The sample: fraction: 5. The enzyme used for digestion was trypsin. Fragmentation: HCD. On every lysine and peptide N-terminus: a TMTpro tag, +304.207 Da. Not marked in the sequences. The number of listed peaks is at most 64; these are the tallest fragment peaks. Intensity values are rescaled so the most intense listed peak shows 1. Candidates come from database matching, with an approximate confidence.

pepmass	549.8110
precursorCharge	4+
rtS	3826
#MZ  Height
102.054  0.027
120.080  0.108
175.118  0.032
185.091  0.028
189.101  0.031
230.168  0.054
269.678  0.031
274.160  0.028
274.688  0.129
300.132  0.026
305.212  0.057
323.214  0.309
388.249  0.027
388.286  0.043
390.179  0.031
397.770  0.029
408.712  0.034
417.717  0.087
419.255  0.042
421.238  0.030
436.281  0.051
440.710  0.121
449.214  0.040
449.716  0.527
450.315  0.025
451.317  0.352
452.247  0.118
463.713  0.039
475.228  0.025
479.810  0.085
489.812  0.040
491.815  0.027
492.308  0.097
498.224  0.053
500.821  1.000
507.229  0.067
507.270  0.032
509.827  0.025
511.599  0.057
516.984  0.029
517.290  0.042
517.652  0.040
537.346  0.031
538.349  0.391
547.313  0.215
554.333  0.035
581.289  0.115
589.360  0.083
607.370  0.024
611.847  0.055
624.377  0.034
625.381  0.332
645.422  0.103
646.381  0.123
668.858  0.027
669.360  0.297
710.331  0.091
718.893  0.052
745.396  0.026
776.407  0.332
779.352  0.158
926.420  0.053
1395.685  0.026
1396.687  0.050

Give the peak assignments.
{"y1": 451.32, "b9^2": 776.41, "y3^2": 323.21, "b7^2": 669.36, "y2^2": 274.69, "y3": 645.42, "intact tag": 305.21, "b6^2": 611.85, "b8^2": 718.89, "b4^2": 489.81, "b5^2": 554.33, "b2^2": 397.77, "imm(E)": 102.05}

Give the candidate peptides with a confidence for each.
KGPSEDDVDPPK (0.99)